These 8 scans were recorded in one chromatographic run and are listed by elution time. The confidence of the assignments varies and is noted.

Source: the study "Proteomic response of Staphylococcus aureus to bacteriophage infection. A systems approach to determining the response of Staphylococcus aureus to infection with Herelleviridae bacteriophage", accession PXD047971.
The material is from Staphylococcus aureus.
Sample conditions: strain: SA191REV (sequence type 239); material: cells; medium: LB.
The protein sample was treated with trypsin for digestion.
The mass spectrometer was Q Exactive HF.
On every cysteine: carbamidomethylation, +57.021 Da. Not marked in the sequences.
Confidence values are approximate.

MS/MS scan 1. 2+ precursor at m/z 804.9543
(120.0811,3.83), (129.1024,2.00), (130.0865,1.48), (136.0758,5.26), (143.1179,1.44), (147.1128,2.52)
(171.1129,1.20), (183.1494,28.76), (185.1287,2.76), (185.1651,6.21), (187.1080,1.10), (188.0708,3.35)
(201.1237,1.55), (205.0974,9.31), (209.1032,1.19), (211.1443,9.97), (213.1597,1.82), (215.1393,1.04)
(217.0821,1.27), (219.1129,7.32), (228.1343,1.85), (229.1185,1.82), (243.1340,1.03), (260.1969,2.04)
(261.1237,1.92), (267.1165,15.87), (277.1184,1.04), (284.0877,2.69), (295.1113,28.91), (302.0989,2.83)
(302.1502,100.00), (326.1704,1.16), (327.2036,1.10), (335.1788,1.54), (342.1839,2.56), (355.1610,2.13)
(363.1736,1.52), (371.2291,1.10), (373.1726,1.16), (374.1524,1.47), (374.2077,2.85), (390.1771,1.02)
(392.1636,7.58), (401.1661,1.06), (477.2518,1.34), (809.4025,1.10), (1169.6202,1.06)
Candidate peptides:
- VIGGISN[+0.9840]GFNYLLLK 0.60
- VIGGISNGFN[+0.9840]YLLLK 0.10
The peaks do not settle the modification site.
Matched peaks for the leading candidate: 120.0811 imm(F), 129.1024 y1-H2O, 130.0865 y1-NH3, 136.0758 imm(Y), 147.1128 y1, 185.1651 a2, 213.1597 b2, 260.1969 y2, 327.2036 b4, 1169.6202 y10

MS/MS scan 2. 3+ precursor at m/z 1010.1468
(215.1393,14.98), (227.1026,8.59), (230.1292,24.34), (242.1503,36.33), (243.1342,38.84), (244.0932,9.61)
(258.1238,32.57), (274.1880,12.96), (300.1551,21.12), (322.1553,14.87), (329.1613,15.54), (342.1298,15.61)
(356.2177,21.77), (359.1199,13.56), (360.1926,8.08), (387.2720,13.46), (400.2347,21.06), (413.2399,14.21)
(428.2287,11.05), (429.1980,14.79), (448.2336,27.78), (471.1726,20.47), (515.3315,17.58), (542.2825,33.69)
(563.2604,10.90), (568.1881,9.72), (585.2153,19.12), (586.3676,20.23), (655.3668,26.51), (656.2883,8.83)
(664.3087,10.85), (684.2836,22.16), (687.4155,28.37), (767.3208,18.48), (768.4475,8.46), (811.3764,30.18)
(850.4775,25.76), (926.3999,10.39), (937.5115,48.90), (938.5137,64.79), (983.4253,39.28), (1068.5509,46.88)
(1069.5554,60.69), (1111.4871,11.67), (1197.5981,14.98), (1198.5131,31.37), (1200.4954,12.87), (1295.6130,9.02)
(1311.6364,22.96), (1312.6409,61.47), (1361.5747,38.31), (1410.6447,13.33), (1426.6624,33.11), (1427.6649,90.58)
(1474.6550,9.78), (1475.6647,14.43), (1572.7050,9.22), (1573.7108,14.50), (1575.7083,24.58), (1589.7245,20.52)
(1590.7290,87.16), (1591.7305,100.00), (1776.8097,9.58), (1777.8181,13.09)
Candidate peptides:
- LELIDAIPEDENVTLYSQGDFTDLCR picked at isotope +2 0.55
- LELIDAIPEDEN[+0.9840]VTLYSQGDFTDLCR picked at isotope +1 0.40
Deamidation and a 13C precursor both add about 1 Da.
Matched peaks for the leading candidate: 215.1393 a2, 243.1342 b2, 300.1551 IDA internal, 342.1298 PED internal, 356.2177 b3, 359.1199 DEN internal, 413.2399 LIDA internal, 448.2336 y3, 471.1726 PEDE internal, 563.2604 y4, 585.2153 PEDEN internal, 655.3668 b6, 664.3087 y5, 684.2836 PEDENV internal, 768.4475 b7, 811.3764 y6, 926.3999 y7, 983.4253 y8, 1111.4871 y9, 1198.5131 y10, 1361.5747 y11, 1474.6550 y12, 1475.6647 y12 M+1, 1575.7083 y13

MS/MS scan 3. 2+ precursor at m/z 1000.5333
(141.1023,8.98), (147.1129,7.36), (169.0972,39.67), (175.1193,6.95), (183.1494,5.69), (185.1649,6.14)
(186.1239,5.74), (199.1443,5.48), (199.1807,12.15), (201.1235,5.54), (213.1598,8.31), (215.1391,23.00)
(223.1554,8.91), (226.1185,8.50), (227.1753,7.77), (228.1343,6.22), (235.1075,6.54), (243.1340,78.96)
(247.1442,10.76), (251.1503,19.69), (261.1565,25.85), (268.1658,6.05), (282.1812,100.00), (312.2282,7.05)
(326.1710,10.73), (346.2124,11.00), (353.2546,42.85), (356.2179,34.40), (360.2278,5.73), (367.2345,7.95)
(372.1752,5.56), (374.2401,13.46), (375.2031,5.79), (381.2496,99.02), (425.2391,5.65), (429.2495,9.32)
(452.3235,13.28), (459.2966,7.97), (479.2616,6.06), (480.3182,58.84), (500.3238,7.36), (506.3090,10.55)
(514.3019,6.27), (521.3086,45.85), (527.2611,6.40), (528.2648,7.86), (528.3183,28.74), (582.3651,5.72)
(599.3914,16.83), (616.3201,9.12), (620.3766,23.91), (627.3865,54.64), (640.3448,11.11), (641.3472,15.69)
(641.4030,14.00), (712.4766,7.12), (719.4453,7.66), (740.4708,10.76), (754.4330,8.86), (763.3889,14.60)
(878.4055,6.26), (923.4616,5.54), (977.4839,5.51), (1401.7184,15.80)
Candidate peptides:
- IELIEPLDVVDFHNFAK picked at isotope +1 0.99
Cleavages seen: 8 of 16 | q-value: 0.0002 | Order taken from the database: I1-E2, I4-E5, P6-V9, V10-D11, N14-A16
Matched peaks: 147.1129 y1, 201.1235 y2-NH3, 215.1391 a2, 243.1340 b2, 356.2179 b3, 479.2616 y4, 616.3201 y5, 763.3889 y6, 977.4839 y8, 1401.7184 y12

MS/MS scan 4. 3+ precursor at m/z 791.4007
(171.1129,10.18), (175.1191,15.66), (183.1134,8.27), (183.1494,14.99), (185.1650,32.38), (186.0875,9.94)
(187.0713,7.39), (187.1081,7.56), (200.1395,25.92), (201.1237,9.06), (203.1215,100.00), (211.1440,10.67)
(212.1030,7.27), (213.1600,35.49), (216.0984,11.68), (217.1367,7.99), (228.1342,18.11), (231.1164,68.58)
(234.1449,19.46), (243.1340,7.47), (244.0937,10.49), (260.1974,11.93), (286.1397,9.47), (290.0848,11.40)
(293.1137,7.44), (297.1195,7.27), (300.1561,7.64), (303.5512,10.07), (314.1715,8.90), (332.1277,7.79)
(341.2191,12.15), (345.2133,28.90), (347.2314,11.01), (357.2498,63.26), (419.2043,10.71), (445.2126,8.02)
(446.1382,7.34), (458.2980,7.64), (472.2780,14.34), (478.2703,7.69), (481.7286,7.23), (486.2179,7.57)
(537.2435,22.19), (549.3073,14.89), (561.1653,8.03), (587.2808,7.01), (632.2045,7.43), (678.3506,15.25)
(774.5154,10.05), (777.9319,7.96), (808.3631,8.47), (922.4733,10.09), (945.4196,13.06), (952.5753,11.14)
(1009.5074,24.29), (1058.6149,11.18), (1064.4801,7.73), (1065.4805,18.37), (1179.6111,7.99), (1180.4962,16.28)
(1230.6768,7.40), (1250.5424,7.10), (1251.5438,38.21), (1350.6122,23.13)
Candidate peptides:
- LVVSTSQYEGQGLSMIEAMISK picked at isotope +1 0.90
Cleavages seen: 9 of 21 | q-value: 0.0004 | Order taken from the database: L1-V2, V3-Q11, G12-L13, M15-I16, S21-K22
Matched peaks: 185.1650 a2, 213.1600 b2, 234.1449 y2, 347.2314 y3, 478.2703 y4, 549.3073 y5, 678.3506 y6, 922.4733 y8, 1009.5074 y9, 1179.6111 y11

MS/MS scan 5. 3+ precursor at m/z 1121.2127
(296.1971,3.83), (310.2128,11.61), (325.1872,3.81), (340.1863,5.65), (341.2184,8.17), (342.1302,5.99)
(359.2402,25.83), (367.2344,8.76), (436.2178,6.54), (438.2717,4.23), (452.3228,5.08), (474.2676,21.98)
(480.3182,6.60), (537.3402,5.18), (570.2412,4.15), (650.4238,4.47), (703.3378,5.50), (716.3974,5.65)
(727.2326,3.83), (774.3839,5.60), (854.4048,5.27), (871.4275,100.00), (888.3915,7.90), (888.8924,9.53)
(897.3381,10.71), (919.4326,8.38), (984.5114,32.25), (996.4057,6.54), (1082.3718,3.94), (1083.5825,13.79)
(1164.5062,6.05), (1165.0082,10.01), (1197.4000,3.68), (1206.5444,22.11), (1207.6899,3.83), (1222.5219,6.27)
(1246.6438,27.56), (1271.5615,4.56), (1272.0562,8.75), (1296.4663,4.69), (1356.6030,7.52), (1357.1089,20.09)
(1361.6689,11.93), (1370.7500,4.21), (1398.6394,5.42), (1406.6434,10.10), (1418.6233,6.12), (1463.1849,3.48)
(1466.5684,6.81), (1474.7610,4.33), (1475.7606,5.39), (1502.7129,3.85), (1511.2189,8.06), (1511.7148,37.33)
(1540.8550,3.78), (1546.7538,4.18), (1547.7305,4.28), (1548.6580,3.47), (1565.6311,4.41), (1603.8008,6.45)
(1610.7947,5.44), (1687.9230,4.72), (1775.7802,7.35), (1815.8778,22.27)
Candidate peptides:
- LNIPIVGIVDTNCDPDEIDYVIPANDDAIR with a sodium ion in place of a proton (+21.982 Da) (unlocalised) 0.90
Matched peaks: 310.2128 PIV internal, 325.1872 NIP internal, 341.2184 b3, 342.1302 PDE internal, 359.2402 y3, 367.2344 PIVG internal, 436.2178 y8²⁺, 438.2717 b4, 474.2676 y4, 480.3182 PIVGI internal, 570.2412 PDEID internal, 650.4238 b6, 703.3378 y6, 854.4048 y8-NH3, 871.4275 y8, 984.5114 y9, 1083.5825 y10, 1164.5062 y20²⁺, 1165.0082 y20²⁺ M+1, 1246.6438 y11, 1271.5615 y22²⁺, 1272.0562 y22²⁺ M+1, 1356.6030 y24²⁺, 1357.1089 y24²⁺ M+1, 1361.6689 y12, 1474.7610 y13, 1475.7606 y13 M+1, 1511.2189 y27²⁺, 1546.7538 b14, 1603.8008 y14, 1815.8778 y16

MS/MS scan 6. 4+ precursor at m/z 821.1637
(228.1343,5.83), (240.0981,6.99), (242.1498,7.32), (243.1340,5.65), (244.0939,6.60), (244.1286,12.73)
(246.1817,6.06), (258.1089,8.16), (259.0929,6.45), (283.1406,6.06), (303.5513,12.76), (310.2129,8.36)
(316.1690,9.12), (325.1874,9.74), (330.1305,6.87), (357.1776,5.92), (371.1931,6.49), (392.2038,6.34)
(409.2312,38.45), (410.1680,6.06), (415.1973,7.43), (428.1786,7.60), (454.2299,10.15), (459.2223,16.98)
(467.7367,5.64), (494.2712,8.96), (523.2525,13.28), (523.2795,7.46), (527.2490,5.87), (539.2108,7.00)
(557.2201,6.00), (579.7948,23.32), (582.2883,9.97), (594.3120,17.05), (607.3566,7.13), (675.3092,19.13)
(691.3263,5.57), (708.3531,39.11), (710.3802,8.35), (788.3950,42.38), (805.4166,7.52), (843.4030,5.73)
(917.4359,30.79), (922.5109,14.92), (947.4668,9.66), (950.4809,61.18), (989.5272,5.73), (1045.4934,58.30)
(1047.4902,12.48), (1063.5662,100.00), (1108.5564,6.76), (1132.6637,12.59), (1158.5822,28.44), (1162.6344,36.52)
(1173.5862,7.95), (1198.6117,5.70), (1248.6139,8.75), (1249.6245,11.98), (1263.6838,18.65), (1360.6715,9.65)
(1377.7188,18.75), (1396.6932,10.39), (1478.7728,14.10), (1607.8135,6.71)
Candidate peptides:
- DGYKPNIEQLMALAEETNTVLEINANPHR picked at isotope +1 0.99
Cleavages seen: 16 of 28 | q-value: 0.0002 | Order taken from the database: D1-N6, M11-E15, E22-I23, P27-R29
Matched peaks: 228.1343 NI internal, 240.0981 EQ-H2O internal, 242.1498 QL internal, 243.1340 IE internal, 258.1089 EQ internal, 259.0929 EE internal, 283.1406 ANP internal, 316.1690 LMA internal, 325.1874 PNI internal, 330.1305 AEE internal, 357.1776 NIE internal, 371.1931 IEQ internal, 392.2038 y3-NH3, 409.2312 y3, 454.2299 PNIE internal, 459.2223 b8²⁺, 523.2525 b9²⁺, 523.2795 y4, 579.7948 b10²⁺, 582.2883 PNIEQ internal, 594.3120 y5, 675.3092 b6, 691.3263 y6-NH3, 708.3531 y6, 788.3950 b7, 917.4359 b8, 950.4809 y8, 1045.4934 b9, 1063.5662 y9, 1158.5822 b10, 1162.6344 y10, 1263.6838 y11, 1377.7188 y12, 1478.7728 y13, 1607.8135 y14

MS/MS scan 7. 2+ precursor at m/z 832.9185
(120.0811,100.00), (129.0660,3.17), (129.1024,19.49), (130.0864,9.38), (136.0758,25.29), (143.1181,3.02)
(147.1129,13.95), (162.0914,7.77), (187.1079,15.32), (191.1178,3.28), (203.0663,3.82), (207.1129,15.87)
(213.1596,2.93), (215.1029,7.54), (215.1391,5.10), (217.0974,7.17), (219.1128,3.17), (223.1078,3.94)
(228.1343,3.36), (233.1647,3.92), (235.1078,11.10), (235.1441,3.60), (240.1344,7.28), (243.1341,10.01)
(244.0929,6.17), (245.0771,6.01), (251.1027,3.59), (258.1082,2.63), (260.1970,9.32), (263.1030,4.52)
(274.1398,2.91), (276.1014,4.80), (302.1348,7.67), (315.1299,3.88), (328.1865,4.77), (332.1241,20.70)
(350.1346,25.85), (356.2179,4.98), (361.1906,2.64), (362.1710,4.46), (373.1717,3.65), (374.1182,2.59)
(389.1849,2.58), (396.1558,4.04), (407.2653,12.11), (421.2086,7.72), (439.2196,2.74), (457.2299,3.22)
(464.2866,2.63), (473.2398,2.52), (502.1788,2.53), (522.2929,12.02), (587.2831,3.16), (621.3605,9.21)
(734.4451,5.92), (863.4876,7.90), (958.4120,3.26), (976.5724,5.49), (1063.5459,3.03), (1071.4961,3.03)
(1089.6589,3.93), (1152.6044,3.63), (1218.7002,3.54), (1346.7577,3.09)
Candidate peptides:
- YSYVGQFLNELGFK 0.50
Matched peaks: 120.0811 imm(F), 129.1024 y1-H2O, 130.0864 y1-NH3, 136.0758 imm(Y), 147.1129 y1, 223.1078 a2, 251.1027 b2, 396.1558 b3-H2O, 464.2866 y4, 1152.6044 y10

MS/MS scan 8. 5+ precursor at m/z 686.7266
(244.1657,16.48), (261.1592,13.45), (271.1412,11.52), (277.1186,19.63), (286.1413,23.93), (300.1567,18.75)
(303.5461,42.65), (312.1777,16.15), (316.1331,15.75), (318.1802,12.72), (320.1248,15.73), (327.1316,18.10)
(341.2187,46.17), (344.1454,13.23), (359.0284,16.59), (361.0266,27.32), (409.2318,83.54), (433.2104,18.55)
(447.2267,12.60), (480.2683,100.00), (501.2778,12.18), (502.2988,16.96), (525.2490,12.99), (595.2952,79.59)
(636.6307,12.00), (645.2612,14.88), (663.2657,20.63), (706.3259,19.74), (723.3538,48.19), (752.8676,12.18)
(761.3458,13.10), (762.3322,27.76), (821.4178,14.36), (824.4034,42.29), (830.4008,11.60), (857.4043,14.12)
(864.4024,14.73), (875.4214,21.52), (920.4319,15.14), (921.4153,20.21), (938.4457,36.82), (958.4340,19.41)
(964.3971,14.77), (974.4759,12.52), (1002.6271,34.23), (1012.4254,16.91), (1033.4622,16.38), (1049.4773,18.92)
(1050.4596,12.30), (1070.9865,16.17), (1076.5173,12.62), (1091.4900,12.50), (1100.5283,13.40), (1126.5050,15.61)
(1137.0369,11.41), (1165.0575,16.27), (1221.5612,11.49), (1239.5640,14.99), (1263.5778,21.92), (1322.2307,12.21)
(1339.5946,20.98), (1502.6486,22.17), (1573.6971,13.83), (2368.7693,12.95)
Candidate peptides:
- VLN[+0.9840]DDFGLVEGLMTTIHAYTGDQNTQDAPHR 0.75
Matched peaks: 286.1413 VEG internal, 300.1567 EGL internal, 312.1777 y2, 318.1802 FGL internal, 320.1248 DFG internal, 344.1454 LN[+0.9840]D internal, 409.2318 y3, 433.2104 DFGL internal, 447.2267 LMTT internal, 480.2683 y4, 525.2490 y9-NH3²⁺, 595.2952 y5, 706.3259 y6-NH3, 723.3538 y6, 762.3322 b7, 824.4034 y7, 857.4043 b8-H2O, 875.4214 b8, 920.4319 y8-H2O, 921.4153 y8-NH3, 938.4457 y8, 974.4759 b9, 1049.4773 y9-NH3, 1339.5946 y12, 1502.6486 y13, 1573.6971 y14